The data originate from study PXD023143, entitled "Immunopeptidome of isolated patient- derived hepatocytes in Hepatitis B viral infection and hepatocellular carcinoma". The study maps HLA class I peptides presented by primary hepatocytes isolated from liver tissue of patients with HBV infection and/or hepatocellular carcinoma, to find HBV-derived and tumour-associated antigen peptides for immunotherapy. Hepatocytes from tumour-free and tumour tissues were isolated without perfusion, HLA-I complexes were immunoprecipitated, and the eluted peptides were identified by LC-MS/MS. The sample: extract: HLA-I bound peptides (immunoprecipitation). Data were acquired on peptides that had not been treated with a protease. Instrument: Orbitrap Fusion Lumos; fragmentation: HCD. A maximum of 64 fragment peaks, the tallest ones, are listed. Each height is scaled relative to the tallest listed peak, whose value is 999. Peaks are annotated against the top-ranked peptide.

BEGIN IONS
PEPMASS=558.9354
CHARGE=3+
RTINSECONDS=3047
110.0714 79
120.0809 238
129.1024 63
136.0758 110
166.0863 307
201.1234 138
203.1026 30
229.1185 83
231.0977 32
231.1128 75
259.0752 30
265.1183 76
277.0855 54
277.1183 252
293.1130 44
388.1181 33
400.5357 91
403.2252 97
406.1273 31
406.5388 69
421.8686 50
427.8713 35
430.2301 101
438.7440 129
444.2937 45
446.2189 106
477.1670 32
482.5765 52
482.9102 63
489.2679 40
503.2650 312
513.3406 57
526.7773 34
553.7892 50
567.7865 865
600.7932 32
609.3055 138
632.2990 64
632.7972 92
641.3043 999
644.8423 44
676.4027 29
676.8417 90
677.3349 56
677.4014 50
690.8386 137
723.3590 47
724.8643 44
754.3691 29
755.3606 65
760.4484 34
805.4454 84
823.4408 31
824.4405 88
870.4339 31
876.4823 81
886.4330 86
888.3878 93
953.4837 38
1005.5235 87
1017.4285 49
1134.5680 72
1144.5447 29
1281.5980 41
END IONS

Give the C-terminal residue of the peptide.
F (phenylalanine).

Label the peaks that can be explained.
166.0863  y(1)
805.4454  b(7)
403.2252  b(7)^2+
876.4823  b(8)
438.7440  b(8)^2+
1005.5235  b(9)
503.2650  b(9)^2+
1134.5680  b(10)
567.7865  b(10)^2+
1281.5980  b(11)
641.3043  b(11)^2+
690.8386  b(12)^2+
755.3606  b(13)^2+
277.1183  y(2)-H2O
430.2301  b(8)-NH3^2+
632.2990  b(11)-H2O^2+
632.7972  b(11)-NH3^2+
201.1234  internal-VE-CO
229.1185  internal-VE
259.0752  internal-EM[Oxidation]-H2O
277.0855  internal-EM[Oxidation]
388.1181  internal-EEM[Oxidation]-H2O
406.1273  internal-EEM[Oxidation]
477.1670  internal-AEEM[Oxidation]
110.0714  imm(H)
120.0809  imm(F)

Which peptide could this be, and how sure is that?
* HGLRNVQAEEM[Oxidation]VEF | 99%

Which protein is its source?
ATP synthase F(1) complex subunit alpha, mitochondrial (ATP5F1A, P25705), residues 85 to 98.

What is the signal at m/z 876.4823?
m/z 876.4823, ion b(8), the first 8 residues (HGLRNVQA), charge 1+.